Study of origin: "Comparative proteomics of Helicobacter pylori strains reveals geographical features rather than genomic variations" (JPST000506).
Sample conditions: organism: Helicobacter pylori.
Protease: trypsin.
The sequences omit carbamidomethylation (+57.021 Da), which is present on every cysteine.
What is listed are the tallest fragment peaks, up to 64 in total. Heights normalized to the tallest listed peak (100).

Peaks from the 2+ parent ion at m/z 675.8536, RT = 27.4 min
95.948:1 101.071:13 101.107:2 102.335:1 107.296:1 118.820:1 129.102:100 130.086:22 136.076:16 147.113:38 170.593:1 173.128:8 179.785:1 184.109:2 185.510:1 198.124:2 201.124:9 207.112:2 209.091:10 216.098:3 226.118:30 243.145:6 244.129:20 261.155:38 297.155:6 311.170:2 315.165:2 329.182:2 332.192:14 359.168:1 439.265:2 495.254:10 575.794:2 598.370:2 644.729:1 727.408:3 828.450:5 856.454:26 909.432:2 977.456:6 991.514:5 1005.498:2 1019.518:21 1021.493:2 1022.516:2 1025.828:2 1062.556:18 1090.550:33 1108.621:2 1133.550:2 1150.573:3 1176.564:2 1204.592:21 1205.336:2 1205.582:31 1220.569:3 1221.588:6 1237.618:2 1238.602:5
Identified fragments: immonium Q 101.071 | immonium K 101.107 | y1-H2O 129.102 | y1-NH3 130.086 | immonium Y 136.076 | y1 147.113 | a2 173.128 | b2 201.124 | int. SQ 216.098 | y2-H2O 243.145 | y2-NH3 244.129 | y2 261.155 | b3-H2O 311.170 | y3-NH3 315.165 | b3 329.182 | y3 332.192 | y4 495.254 | y9++ 575.794 | b5 598.370 | b6 727.408 | a7 828.450 | b7 856.454 | y7 909.432 | a8 991.514 | y8-NH3 1005.498 | b8 1019.518 | y8 1022.516 | a9 1062.556 | b9 1090.550 | y9-NH3 1133.550 | y9 1150.573 | b10 1204.592 | y10 1237.618
First choice: ISQLREEYANK
How sure: fair
Competing matches: LSQLREEYANK (speculative)